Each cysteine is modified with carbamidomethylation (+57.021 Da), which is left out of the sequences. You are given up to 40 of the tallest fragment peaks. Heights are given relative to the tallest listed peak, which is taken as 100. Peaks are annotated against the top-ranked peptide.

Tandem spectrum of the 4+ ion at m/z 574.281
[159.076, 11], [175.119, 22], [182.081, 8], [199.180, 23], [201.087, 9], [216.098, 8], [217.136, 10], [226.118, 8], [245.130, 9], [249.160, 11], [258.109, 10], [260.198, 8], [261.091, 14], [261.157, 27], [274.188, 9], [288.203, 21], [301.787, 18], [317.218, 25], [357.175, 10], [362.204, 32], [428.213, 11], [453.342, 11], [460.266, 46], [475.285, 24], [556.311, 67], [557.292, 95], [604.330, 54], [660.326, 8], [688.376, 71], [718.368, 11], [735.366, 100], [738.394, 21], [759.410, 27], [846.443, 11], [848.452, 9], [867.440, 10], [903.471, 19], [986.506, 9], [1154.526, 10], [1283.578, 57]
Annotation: 261.157: y2; 362.204: y3; 475.285: y4; 604.330: y5; 735.366: y6; 848.452: y7; 738.394: b6; 867.440: b7; 1283.578: b11; 199.180: a2
Candidate: ILQHM[Oxidation]VETDAEYIMELTNK (99%)
PTMs: oxidation on M5
Elemental formula: C99H160N24O34S2
Calculated mass: 2293.0970 Da
Matched intensity: 37%
Bonds covered: 9 of 18
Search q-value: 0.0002
Observed mass: 2293.095 Da
Order not shown by the fragments: I1-V6, T8-E11, N18-K19

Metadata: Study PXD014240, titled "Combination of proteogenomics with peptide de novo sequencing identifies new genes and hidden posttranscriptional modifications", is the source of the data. Origin (species): Sordaria macrospora. Sample details: strain: R19027 (wild type); genotype: wild type; genome: PRJNA391581; material: mycelium; time: 7 days; medium: BMM liquid medium; method: trypsin digestion, pH 8. Cleavage enzyme: trypsin.